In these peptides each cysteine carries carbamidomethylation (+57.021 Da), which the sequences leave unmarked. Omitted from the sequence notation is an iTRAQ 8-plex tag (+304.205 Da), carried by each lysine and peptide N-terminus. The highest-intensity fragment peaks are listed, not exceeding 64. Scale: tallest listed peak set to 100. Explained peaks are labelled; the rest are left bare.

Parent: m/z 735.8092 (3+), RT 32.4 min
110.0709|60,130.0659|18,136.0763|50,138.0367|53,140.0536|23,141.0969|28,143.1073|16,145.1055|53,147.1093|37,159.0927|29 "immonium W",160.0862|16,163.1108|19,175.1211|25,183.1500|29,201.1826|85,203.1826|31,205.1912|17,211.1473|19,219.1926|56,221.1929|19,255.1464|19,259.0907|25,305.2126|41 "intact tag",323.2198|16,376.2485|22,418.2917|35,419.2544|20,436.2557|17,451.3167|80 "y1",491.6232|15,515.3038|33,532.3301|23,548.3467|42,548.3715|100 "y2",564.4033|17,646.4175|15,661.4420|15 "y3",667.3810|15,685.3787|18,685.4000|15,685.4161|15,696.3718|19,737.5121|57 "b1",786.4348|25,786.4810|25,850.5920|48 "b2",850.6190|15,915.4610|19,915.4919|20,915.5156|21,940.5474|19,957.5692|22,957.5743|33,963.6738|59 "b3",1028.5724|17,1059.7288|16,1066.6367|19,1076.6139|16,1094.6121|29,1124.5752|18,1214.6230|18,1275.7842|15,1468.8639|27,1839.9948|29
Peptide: KIIPLGQWLPK (weak, 60%) / KLFDKIPK (very weak, 35%)
More than one sequence is compatible with the scan.
Neutral mass: 2204.406 Da

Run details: Derived from Arachis hypogaea. Recorded for this sample: run type: fraction series; material: shell; extract: high-pH reversed-phase peptide fraction; itraq channels: mixed treatment conditions. Digestion: trypsin. Data were collected on TripleTOF 5600.